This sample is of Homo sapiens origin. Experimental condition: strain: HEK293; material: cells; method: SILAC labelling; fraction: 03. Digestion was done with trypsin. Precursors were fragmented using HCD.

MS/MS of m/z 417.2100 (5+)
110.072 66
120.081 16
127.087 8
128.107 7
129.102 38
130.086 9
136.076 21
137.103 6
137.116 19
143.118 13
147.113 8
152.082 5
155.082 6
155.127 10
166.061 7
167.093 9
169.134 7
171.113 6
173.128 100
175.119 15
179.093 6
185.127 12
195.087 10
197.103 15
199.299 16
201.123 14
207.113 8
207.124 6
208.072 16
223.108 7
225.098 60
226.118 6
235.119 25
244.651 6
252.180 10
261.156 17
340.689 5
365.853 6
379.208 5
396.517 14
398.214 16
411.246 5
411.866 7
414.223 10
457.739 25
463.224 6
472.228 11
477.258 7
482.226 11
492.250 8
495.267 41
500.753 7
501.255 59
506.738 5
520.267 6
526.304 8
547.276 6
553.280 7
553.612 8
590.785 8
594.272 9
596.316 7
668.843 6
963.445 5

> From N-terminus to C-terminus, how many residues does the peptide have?
The peptide is 19 residues long.

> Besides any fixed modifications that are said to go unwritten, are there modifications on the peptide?
Yes, specifically oxidation on M13.

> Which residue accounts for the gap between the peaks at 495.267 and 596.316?
The match is threonine (T): gap 101.049, residue mass 101.048.

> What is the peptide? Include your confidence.
SLSHPSHSRPGPM(+15.99)VTPHNK [secure, 99%]

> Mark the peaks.
110.07  immonium H
129.10  y1-18
130.09  y1-17
147.11  y1
173.13  a2
201.12  b2
261.16  y2
398.21  y3
463.22  b13^3
477.26  y4-18
495.27  y4
547.28  y10^2
553.28  y15^3
553.61  y15^3 iso1
596.32  y5
668.84  y12^2

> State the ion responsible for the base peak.
m/z 173.128: a2, the first 2 residues (SL), charge 1+, minus CO.

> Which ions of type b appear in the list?
b2 and b13.

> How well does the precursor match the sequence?
Calculation gives m/z 417.2118, hence an error of -4.3 ppm.